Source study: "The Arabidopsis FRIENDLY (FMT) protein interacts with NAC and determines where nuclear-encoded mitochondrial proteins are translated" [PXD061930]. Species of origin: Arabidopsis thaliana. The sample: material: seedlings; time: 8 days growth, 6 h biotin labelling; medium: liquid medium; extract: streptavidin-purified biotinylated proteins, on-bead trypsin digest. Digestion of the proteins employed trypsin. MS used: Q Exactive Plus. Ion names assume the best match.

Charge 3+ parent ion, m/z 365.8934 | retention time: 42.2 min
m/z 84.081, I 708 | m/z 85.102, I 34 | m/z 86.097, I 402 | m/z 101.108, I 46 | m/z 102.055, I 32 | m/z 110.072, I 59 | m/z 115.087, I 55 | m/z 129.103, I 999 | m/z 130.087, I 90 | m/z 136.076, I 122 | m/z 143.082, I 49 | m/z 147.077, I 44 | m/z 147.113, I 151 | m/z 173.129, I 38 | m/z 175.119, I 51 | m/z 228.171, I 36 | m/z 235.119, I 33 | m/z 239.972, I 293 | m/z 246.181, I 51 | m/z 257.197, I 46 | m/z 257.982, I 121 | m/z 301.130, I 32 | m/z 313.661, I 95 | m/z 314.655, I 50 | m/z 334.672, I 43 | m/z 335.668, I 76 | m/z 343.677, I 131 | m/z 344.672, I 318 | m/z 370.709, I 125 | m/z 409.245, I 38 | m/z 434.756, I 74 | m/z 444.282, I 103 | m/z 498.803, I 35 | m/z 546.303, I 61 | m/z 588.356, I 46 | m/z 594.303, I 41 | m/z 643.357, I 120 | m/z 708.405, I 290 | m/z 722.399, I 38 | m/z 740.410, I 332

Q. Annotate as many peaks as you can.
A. y1-18 = 129.103, imm K-17 = 84.081, y6 = 740.410, y1 = 147.113, y6^2+ = 370.709, imm Y = 136.076, y5 = 643.357, y1-17 = 130.087, y7^2+ = 434.756, y4 = 546.303, imm H = 110.072, y2 = 246.181, imm K = 101.108, int. PPHYV = 594.303, y3 = 409.245, b2 = 228.171, y8^2+ = 498.803

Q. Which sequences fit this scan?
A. VKKPPHYVK - secure, 99%

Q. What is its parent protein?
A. Co-chaperone protein p23-1 (P23-1, Q8L7U4), residues 93 to 101; it is shared, with other genes numbering 3.